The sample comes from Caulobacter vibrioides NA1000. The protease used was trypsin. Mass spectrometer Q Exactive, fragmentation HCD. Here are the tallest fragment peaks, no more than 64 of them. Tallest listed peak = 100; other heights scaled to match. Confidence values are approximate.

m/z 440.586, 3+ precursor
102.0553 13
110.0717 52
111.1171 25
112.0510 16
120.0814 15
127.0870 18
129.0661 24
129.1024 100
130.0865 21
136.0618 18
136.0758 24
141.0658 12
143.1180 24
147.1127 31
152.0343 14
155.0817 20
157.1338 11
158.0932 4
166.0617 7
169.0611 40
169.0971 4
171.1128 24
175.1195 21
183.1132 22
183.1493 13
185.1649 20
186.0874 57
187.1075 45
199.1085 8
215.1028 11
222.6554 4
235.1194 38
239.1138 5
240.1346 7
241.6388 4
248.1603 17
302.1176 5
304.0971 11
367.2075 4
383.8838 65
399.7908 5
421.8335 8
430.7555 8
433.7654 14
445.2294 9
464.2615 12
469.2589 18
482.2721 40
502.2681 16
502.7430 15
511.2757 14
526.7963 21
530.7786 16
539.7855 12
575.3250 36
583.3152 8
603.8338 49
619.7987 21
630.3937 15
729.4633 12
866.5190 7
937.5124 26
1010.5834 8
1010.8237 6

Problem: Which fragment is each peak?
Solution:
| m/z | ion |
|---|---|
| 147.1127 | y(1) |
| 630.3937 | y(5) |
| 729.4633 | y(6) |
| 866.5190 | y(7) |
| 433.7654 | y(7)++ |
| 526.7963 | y(9)++ |
| 575.3250 | y(10)++ |
| 383.8838 | y(10)+++ |
| 603.8338 | y(11)++ |
| 171.1128 | b(2) |
| 129.1024 | y(1)-H2O |
| 130.0865 | y(1)-NH3 |
| 464.2615 | b(9)-H2O++ |
| 143.1180 | a(2) |
| 102.0553 | imm. E |
| 110.0717 | imm. H |

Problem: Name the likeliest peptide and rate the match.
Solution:
1. LGPGEHVVRLDK	almost certain